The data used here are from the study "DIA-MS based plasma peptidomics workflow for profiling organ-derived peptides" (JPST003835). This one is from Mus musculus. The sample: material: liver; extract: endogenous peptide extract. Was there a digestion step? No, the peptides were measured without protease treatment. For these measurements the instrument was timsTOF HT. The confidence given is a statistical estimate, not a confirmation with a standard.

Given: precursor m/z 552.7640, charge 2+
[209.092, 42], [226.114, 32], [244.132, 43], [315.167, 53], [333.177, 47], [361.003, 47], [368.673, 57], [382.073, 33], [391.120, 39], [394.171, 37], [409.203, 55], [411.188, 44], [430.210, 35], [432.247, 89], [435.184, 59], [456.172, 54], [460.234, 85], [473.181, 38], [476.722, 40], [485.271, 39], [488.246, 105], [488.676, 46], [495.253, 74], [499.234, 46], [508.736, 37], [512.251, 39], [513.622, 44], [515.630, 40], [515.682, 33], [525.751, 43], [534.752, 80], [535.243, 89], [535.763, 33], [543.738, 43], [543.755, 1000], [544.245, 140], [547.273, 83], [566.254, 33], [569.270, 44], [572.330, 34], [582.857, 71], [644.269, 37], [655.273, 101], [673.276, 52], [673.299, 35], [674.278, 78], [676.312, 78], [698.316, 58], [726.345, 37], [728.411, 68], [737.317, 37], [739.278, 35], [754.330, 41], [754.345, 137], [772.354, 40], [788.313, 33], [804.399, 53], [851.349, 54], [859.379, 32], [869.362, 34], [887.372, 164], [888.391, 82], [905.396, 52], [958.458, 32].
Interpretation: EGNKEDVDKA
ID confidence: confident
Modifications: none; Formula: C44H73N13O20; Mass error: +3.6 ppm; Taxon: Mus musculus; Observed mass: 1103.513 Da; Order not shown by the fragments: G2-N3, K9-A10
Identified fragments: 543.755 -> prec-H2O++ | 887.372 -> b8+ | 544.245 -> prec-NH3++ | 488.246 -> y9++ | 655.273 -> b6-H2O+ | 432.247 -> y4+ | 547.273 -> y5+ | 676.312 -> y6+ | 435.184 -> b8-H2O++ | 315.167 -> y3-H2O+ | 804.399 -> y7+ | 673.276 -> b6+ | 333.177 -> y3+ | 499.234 -> b9-H2O++ | 244.132 -> int DK | 754.330 -> b7-H2O+ | 772.354 -> b7+ | 869.362 -> b8-H2O+ | 859.379 -> a8+ | 958.458 -> y9-NH3+